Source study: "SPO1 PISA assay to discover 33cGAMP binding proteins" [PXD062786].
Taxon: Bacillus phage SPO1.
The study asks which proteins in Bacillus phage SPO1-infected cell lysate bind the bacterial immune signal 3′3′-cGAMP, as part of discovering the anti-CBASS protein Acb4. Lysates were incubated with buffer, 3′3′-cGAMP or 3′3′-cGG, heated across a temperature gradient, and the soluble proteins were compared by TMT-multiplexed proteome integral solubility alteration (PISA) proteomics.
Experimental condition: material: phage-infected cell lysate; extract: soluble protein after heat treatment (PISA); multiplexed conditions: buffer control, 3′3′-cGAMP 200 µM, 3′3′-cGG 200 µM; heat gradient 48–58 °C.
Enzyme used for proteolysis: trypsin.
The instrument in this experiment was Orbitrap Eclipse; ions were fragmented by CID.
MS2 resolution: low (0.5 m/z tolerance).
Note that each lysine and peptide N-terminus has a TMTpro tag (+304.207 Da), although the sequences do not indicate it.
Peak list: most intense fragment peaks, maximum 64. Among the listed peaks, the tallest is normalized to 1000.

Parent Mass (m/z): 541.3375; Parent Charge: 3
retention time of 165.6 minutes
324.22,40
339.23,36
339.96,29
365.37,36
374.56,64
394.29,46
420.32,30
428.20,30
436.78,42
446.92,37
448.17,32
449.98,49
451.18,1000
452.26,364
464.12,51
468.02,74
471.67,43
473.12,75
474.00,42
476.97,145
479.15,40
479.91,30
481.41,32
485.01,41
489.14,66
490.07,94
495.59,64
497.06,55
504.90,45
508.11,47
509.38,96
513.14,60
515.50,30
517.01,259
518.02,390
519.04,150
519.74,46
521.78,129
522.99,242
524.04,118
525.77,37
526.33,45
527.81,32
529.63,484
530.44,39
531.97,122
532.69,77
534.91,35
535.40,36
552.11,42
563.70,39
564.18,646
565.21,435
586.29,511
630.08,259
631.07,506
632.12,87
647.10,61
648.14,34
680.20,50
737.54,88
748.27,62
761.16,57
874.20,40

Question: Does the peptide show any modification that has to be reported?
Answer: No.

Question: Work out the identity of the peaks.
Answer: y1 +K at 451.18 | y2 +L at 564.18 | b2 +DP at 517.01 | b3 +I at 630.08 | b7++ at 529.63 | b8++ +L at 586.29 | a2 at 489.14 | y1 isotope at 452.26

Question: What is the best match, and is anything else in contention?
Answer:
- DPIVTDILK (confident, 98%)